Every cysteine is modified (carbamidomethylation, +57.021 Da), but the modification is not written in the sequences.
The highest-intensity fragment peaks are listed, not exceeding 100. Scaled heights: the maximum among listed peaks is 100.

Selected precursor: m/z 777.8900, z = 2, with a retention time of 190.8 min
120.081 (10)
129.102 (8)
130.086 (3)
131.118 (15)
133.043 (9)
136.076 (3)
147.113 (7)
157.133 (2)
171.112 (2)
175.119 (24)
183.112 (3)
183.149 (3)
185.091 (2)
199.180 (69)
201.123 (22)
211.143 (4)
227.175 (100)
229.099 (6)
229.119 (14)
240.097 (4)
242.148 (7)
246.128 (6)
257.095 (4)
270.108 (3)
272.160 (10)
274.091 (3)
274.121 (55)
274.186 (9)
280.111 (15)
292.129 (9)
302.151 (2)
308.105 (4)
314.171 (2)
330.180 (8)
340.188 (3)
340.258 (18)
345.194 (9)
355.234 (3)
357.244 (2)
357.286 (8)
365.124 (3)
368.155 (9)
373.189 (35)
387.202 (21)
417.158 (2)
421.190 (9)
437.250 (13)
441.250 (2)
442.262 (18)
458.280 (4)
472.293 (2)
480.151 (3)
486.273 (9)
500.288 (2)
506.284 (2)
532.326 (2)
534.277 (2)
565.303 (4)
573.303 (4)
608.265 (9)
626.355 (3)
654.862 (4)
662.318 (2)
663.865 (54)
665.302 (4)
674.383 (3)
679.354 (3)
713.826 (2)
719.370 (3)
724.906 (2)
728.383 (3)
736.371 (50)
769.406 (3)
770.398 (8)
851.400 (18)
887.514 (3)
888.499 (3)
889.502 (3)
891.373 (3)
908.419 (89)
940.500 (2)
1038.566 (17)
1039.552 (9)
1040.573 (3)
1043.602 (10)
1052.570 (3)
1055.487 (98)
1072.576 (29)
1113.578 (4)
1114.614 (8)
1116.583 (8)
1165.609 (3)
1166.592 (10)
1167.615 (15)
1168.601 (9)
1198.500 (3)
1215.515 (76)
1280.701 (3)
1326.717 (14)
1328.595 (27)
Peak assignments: b2 at 227.18 | y9 at 1055.49 | y8 at 908.42 | y10 at 1215.52 | a2 at 199.18 | LC internal at 274.12 | y6 at 736.37 | y11 at 1328.60 | y1 at 175.12 | LLC internal at 387.20 | b3 at 340.26 | y7 at 851.40 | CF-CO internal at 280.11 | y3 at 437.25 | imm F at 120.08 | LCF internal at 421.19 | y2 at 274.19 | imm C(cam) at 133.04 | y10 2+ at 608.27 | QY internal at 292.13 | LC-CO internal at 246.13 | CF internal at 308.11 | y4 at 565.30 | imm Y at 136.08 | y5 at 679.35 | y10-NH3 at 1198.50 | CFG internal at 365.12 | CFGD internal at 480.15 | b4 at 500.29 | y5-NH3 at 662.32 | a4 at 472.29
Likeliest peptide: LLLCFGDGNQYVR
ID confidence: confident, 99%
Molecular formula: C69H107N19O20S; Monoisotopic mass: 1553.7660 Da; Backbone bonds with an ion: 11 of 12; Order not shown by the fragments: none

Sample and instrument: Taxon: Homo sapiens. Recorded for this sample: strain: K562; treatment: none (nuclear proteome); extract: nuclear extract, FASP digest; method: label-free, SAX fractionation; fraction: SAX pH 8. Fragmentation method: HCD.